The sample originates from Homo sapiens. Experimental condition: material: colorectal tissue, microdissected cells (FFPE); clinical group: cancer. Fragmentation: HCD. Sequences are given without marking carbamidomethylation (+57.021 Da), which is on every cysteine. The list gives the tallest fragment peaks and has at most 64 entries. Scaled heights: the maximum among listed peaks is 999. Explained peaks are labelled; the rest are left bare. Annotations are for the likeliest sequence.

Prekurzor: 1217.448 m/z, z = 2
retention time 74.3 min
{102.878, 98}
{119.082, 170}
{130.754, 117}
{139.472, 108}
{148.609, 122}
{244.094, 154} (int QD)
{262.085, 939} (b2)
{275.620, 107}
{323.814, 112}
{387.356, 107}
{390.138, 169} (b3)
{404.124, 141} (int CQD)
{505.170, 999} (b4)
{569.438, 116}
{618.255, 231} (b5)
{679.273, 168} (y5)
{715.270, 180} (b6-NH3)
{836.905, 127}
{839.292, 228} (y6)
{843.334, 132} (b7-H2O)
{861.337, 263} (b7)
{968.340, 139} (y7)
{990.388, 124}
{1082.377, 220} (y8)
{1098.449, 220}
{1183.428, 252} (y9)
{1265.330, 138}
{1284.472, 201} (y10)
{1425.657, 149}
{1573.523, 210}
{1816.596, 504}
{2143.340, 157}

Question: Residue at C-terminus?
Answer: The residue is methionine (M).

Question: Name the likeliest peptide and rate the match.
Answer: TCQDINECETTNECREDEM 99%

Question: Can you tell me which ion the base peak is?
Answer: Peak at m/z 505.170, assigned b4: the first 4 residues (TCQD), charge 1+.

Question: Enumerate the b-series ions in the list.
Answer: b2, b3, b4, b5 and b7.